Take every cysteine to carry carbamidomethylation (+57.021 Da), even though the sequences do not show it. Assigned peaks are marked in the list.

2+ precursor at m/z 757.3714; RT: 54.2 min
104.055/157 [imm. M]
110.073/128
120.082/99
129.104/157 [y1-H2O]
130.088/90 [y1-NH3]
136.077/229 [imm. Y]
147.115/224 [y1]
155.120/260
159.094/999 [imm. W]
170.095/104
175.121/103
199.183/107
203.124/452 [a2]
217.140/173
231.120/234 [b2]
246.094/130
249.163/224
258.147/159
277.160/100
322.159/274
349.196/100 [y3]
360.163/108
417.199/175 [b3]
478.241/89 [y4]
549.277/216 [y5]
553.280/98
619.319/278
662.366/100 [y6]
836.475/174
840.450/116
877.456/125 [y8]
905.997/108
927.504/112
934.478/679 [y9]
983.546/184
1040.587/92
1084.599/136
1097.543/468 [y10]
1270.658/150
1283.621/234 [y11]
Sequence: VMWYGSQIAEAMK [99%]
Explained intensity: 58%
Bonds covered: 9 of 12
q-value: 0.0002
Stretches of unproven order: V1-M2, S6-Q7, A11-M12

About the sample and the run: Sample conditions: material: bacterial cells; medium: meat simulation medium; time: exponential growth phase. The digesting enzyme was trypsin. Acquisition: HCD on Q Exactive HF-X.